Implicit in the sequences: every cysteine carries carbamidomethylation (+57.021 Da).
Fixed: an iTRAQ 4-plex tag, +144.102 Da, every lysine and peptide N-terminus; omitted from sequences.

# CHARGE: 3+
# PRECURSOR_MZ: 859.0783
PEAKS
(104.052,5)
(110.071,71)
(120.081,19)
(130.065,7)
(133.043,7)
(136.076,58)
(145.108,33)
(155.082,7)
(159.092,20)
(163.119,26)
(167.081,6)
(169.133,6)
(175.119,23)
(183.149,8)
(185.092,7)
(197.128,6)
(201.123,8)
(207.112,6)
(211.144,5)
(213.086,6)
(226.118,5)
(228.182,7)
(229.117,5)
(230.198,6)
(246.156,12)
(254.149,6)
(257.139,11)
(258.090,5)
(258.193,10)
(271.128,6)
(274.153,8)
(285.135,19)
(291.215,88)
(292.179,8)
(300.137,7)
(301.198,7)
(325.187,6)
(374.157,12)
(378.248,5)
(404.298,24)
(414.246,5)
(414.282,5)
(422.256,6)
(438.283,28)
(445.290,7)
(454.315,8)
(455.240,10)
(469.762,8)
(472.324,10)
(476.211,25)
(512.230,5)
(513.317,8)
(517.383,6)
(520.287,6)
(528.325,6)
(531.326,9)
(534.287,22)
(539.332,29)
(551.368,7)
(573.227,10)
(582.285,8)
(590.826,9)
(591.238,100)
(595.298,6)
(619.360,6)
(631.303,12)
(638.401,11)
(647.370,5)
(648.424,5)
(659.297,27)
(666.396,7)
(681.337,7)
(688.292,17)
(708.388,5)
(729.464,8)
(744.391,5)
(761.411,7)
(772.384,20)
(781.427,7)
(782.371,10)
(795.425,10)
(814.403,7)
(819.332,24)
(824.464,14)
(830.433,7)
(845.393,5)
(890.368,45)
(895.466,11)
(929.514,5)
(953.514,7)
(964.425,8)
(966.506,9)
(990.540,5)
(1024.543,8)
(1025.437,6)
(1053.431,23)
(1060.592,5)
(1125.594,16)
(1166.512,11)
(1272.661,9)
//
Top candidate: ESDDPMAYIHFTAEGEVTFK [almost certain]
Elemental formula: C110[13C]6H171N25[15N]2O37S
Precursor error: -2.4 ppm
Explained intensity: 55%
Bond coverage: 17 of 19
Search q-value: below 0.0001
Source protein: Endoplasmin (Hsp90b1, P08113)
Residues: 365-384
Protein's organism: Mus musculus
Residues whose order the peaks leave open: S2-D3, G15-E16
Matched peaks: 291.22 (y1) | 438.28 (y2) | 539.33 (y3) | 638.40 (y4) | 824.46 (y6) | 953.51 (y7) | 1024.54 (y8) | 1125.59 (y9) | 1272.66 (y10) | 274.15 (b1) | 476.21 (b3) | 591.24 (b4) | 688.29 (b5) | 819.33 (b6) | 890.37 (b7) | 1053.43 (b8) | 1166.51 (b9) | 573.23 (b4-18) | 246.16 (a1) | 1025.44 (a8) | 185.09 (internal DP-28) | 201.12 (internal VT) | 213.09 (internal DP) | 229.12 (internal EV) | 257.14 (internal HF-28) | 285.14 (internal HF) | 300.14 (internal PMA) | 104.05 (Imm-M) | 110.07 (Imm-H) | 120.08 (Imm-F) | 136.08 (Imm-Y) | 145.11 (tag ion)

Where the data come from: The specimen is from Mus musculus. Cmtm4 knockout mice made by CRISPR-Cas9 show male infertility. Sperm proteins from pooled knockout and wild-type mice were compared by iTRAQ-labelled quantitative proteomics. Experimental condition: material: sperm; itraq mix: Cmtm4 knockout and wild type. The protease here was trypsin. Which instrument? Q Exactive.